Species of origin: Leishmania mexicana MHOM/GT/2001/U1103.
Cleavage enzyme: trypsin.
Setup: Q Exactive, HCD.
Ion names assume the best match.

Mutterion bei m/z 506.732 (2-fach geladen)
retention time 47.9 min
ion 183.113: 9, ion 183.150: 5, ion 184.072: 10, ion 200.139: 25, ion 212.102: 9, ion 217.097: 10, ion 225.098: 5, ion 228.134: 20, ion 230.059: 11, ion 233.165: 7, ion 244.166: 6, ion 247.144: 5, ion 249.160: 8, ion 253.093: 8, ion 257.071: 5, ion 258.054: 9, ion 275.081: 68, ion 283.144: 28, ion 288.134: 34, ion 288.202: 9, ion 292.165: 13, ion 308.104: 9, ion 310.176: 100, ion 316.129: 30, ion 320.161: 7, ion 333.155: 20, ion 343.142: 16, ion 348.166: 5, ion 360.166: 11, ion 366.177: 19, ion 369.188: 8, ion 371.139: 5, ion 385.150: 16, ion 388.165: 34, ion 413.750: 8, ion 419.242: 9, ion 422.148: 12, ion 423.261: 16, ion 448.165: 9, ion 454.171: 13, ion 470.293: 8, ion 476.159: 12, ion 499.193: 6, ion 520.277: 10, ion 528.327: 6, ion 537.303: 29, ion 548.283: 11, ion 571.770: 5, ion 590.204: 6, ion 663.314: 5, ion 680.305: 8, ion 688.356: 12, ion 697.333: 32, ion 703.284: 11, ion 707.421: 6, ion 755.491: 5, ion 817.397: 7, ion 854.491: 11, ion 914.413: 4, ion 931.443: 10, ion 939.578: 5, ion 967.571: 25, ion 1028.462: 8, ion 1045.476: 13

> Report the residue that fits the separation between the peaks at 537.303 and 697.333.
Between the peaks lies a gap of 160.030, matching cysteine (C) with carbamidomethylation, for which the residue mass is 160.031.

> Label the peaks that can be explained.
y2 = 310.18, y3 = 423.26, y4 = 537.30, y5 = 697.33, b3 = 316.13, b4 = 476.16, b5 = 590.20, b6 = 703.28, y2-H2O = 292.17, y4-NH3 = 520.28, y5-NH3 = 680.31, a3 = 288.13, a4 = 448.17, C(cam)NI internal = 388.17, FC(cam)N internal = 422.15

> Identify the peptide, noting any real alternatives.
* (pyro)-QGFC(cam)NIYK - 0.99

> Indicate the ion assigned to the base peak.
m/z 310.176 = y2; the last 2 residues (YK), charge 1+.